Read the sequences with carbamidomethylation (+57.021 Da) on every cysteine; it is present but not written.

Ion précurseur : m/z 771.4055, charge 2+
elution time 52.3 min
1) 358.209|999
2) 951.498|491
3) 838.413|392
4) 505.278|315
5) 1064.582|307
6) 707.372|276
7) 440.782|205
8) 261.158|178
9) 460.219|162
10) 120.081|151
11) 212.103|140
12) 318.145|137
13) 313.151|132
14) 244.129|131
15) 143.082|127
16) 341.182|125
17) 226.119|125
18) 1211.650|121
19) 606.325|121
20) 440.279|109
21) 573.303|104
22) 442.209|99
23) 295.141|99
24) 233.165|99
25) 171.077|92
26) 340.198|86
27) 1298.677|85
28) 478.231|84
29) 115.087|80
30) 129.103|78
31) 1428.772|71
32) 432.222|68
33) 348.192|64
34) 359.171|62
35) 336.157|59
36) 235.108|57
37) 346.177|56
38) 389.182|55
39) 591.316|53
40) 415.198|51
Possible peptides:
1. AATSFILMTTFPNK: 99%
Chemical formula: C71H112N16O20S | Theoretical neutral mass: 1540.7960 Da | Precursor error: +0.3 ppm | Matched intensity: 85% | Source protein: NSFL1 cofactor p47 (NSFL1C, Q9UNZ2) | Protein positions: 333-346 | Species: Homo sapiens | Precursor neutral mass: 1540.796 Da
Explained peaks: 358.21 -> y3, 951.50 -> y8, 838.41 -> y7, 505.28 -> y4, 1064.58 -> y9, 707.37 -> y6, 261.16 -> y2, 460.22 -> b5-18, 120.08 -> Imm-F, 212.10 -> int(PN), 318.15 -> int(TSF-18), 313.15 -> b4-18, 244.13 -> b3, 143.08 -> b2, 341.18 -> y3-17, 226.12 -> b3-18, 1211.65 -> y10, 606.33 -> y5, 573.30 -> b6-18, 340.20 -> y3-18, 1298.68 -> y11, 478.23 -> b5, 115.09 -> a2, 129.10 -> y1-18, 348.19 -> int(SFI), 359.17 -> int(FPN), 336.16 -> int(TSF), 235.11 -> int(SF), 346.18 -> int(LMT), 591.32 -> b6

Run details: Sample source (organism): Homo sapiens. Fragmentation | HCD.